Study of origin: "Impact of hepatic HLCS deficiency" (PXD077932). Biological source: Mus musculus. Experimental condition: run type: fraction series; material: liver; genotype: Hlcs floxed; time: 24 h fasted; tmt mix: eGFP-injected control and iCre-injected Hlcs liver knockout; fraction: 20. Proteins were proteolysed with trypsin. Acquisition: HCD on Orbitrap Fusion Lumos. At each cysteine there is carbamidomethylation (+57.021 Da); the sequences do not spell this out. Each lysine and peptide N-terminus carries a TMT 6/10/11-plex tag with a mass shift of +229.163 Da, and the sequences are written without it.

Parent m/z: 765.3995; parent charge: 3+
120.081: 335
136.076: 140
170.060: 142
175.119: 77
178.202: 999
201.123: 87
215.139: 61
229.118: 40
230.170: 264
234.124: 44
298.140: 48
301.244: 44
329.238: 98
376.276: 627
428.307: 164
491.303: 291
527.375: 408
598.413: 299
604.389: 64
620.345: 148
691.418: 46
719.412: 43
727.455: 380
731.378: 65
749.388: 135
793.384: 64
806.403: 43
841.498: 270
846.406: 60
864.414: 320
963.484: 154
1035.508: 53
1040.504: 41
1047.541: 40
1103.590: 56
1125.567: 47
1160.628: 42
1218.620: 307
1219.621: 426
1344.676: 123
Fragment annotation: 376.276 [y1]; 491.303 [y2]; 620.345 [y3]; 749.388 [y4]; 864.414 [y5]; 963.484 [y6]; 329.238 [b1]; 428.307 [b2]; 527.375 [b3]; 598.413 [b4]; 727.455 [b5]; 841.498 [b6]; 1103.590 [b8]; 1218.620 [b9]; 731.378 [y4-H2O]; 846.406 [y5-H2O]; 301.244 [a1]; 201.123 [internal-DI-CO]; 229.118 [internal-DI]; 120.081 [imm. F]; 230.170 [intact tag]; 1219.621 [b9 13C]
Suggested sequence: VVVAENFDDIVN(deam)EEDK (99%)
Molecular formula: C95[13C]8H162N20[15N]2O36; Calculated monoisotopic mass: 2293.1731 Da; Mass error: +1.5 ppm; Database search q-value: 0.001; Measured neutral mass: 2293.177 Da